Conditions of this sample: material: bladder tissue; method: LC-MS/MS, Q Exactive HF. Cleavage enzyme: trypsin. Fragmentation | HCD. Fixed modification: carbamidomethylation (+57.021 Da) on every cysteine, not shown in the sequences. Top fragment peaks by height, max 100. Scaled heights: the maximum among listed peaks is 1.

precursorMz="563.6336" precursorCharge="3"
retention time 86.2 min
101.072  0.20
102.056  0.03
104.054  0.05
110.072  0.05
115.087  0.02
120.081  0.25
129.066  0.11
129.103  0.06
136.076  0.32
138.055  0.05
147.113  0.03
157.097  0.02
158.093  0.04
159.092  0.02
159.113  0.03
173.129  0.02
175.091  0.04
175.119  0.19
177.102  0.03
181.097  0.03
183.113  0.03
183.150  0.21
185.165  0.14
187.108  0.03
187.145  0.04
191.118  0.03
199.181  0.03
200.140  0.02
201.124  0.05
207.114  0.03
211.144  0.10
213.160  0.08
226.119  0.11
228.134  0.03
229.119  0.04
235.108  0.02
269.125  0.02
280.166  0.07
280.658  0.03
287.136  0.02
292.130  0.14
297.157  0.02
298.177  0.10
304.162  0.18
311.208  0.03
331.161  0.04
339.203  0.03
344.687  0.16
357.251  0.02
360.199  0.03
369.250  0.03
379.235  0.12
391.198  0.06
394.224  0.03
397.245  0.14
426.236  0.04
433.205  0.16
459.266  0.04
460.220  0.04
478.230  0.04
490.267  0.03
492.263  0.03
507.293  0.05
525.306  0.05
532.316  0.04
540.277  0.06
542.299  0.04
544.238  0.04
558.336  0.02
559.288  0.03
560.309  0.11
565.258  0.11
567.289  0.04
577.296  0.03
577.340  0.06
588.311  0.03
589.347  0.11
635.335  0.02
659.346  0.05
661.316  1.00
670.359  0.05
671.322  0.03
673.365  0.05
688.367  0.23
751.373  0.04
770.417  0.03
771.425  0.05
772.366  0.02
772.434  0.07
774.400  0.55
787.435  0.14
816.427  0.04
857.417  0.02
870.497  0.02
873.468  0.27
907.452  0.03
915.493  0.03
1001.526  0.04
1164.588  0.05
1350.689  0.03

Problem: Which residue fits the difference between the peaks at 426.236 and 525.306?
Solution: The distance between the peaks is 99.070, which fits the residue mass of valine (V), 99.068.

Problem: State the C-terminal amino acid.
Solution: Arginine, i.e. R.

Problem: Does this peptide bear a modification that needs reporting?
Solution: No modifications to list.

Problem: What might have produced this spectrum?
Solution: GAPISVYQVIVEEER 99%

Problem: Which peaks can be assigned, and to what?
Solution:
a2	101.072
imm(E)	102.056
b2	129.066
imm(Y)	136.076
y1-NH3	158.093
int. SV-CO	159.113
int. IS-CO	173.129
y1	175.119
int. IS-H2O	183.113
int. PI-CO	183.150
int. VI-CO	185.165
int. SV	187.108
int. QV-CO	200.140
int. IS	201.124
int. PI	211.144
int. VI	213.160
b3	226.119
int. QV	228.134
int. VE	229.119
int. PIS-H2O	280.166
y2-NH3	287.136
int. YQ	292.130
int. PIS	298.177
y2	304.162
a4	311.208
y5++	331.161
b4	339.203
int. VYQ	391.198
int. PISV	397.245
b5	426.236
y3	433.205
int. SVYQ	478.230
int. VYQV	490.267
y8-H2O++	492.263
b6-H2O	507.293
b6	525.306
y4-H2O	544.238
int. PISVY	560.309
y5	661.316
b7-H2O	670.359
b7	688.367
y6	774.400
b8	816.427
y7	873.468
b9	915.493
y8	1001.526
y9	1164.588
y11	1350.689

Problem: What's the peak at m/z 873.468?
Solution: At m/z 873.468 the ion is y7, which denotes the last 7 residues (VIVEEER), charge 1+.

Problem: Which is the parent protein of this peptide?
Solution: Receptor-type tyrosine-protein phosphatase U (PTPRU, Q92729), residues 619 to 633.

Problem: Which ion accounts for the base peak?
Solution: The ion at m/z 661.316 is y5, corresponding to the last 5 residues (VEEER), charge 1+.